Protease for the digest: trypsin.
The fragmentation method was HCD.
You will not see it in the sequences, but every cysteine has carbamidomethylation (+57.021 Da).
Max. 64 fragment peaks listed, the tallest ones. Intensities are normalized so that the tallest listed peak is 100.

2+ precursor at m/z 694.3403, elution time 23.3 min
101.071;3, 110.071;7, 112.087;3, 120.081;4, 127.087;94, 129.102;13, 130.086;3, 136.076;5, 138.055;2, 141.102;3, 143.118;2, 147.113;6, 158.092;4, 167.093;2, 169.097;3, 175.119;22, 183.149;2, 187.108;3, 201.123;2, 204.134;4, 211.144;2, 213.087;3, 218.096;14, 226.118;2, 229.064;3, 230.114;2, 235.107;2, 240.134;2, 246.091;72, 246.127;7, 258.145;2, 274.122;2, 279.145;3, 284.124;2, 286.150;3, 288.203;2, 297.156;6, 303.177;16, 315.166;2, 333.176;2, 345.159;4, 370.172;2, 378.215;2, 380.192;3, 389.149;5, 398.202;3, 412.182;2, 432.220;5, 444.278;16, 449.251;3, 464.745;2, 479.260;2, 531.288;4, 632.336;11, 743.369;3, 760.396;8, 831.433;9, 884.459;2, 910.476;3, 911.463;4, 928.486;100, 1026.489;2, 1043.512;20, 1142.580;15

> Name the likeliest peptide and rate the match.
[Carbamyl]-AMVDPAQTVEQR [fairly confident, 90%]

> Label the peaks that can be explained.
175.119: y1; 303.177: y2; 432.220: y3; 531.288: y4; 632.336: y5; 760.396: y6; 831.433: y7; 928.486: y8; 464.745: y8^2+; 1043.512: y9; 1142.580: y10; 246.091: b2; 345.159: b3; 158.092: y1-NH3; 286.150: y2-NH3; 743.369: y6-NH3; 910.476: y8-H2O; 911.463: y8-NH3; 1026.489: y9-NH3; 218.096: a2; 141.102: PA-CO internal; 169.097: PA internal; 201.123: TV internal; 213.087: DP internal; 230.114: QT internal; 284.124: DPA internal; 297.156: PAQ internal; 398.202: PAQT internal; 412.182: DPAQ internal; 101.071: imm. Q; 112.087: imm. R-NH3